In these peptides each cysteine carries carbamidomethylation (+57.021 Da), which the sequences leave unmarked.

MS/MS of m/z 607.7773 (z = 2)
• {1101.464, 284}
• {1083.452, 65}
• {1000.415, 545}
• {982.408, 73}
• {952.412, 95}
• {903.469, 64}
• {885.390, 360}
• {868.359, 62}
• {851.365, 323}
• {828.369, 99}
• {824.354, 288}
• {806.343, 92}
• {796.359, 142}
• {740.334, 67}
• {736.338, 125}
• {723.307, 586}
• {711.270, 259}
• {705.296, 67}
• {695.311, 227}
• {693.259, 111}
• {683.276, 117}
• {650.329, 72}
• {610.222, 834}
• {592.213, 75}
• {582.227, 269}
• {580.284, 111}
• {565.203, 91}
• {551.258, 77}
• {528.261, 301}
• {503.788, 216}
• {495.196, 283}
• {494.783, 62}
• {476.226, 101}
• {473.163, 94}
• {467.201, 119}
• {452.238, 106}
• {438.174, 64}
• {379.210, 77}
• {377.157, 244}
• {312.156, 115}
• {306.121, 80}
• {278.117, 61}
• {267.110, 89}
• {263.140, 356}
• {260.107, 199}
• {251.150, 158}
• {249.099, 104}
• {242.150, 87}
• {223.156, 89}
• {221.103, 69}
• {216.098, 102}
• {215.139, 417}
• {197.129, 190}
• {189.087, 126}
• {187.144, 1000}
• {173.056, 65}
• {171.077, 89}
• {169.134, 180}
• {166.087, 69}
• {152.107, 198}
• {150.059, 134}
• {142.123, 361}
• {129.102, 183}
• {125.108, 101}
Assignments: 150.06 y1, 278.12 y2, 528.26 y4, 828.37 y7, 885.39 y8, 1000.42 y9, 1101.46 y10, 215.14 b2, 824.35 b8, 260.11 y2-H2O, 868.36 y8-NH3, 982.41 y9-H2O, 1083.45 y10-H2O, 197.13 b2-H2O, 312.16 b3-H2O, 806.34 b8-H2O, 187.14 a2, 796.36 a8, 379.21 internal-HIQ, 438.17 internal-GNEH
Best hit: LTDGGNEHIQM
Match probability: 99%
Elemental formula: C49H79N15O19S
Intensity explained: 38%
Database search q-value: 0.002
Measured neutral mass: 1213.540 Da
Residues the ladder does not order: G5-E7

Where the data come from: organism=Caenorhabditis elegans. Experimental condition: strain: syp-4::ha(ie29); gfp::cosa-1(meIs8); genotype: HA-tagged SYP-4, GFP-tagged COSA-1; material: meiotic nuclei from germline; time: young adult (48 hours after L1); medium: peptone-enriched nematode growth medium with E. coli OP50; treatment: bait: anti-HA antibody (SYP-4::HA); extract: anti-HA immunoprecipitation, in-gel digestion. Protease: chymotrypsin.